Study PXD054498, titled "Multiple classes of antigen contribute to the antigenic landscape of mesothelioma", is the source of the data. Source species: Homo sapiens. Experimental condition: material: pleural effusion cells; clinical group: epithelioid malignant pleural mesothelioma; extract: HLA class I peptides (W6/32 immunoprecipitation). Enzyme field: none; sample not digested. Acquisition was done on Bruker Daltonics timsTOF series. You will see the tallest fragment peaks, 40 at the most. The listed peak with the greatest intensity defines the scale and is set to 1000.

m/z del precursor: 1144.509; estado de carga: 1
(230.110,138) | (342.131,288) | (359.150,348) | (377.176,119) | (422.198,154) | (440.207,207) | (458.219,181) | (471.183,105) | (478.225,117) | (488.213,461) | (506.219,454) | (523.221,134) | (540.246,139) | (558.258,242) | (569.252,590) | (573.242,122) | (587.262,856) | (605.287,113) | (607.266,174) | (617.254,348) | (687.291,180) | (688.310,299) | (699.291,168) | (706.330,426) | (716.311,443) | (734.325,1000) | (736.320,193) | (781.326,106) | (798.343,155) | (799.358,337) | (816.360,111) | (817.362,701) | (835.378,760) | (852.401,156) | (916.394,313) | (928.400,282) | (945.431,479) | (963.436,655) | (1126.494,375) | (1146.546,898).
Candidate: EVTQEFTQY, 99%
Elemental formula: C51H73N11O19
Explained intensity: 65%
Bonds covered: 6 of 8
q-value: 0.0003
Protein match: Kinesin-like protein KIF20B (KIF20B, Q96Q89)
Location: 604-612
Residues the ladder does not order: E1-V2, T3-Q4
Interpreted peaks: 230.110 int. TQ; 359.150 int. TQE; 377.176 int. FTQ; 440.207 b_4-H2O; 458.219 b_4; 506.219 int. TQEF; 540.246 y_4-H2O; 558.258 y_4; 569.252 b_5-H2O; 587.262 b_5; 687.291 y_5; 706.330 a_6; 716.311 b_6-H2O; 734.325 b_6; 817.362 b_7-H2O; 835.378 b_7; 916.394 y_7; 945.431 b_8-H2O; 963.436 b_8; 1126.494 p-H2O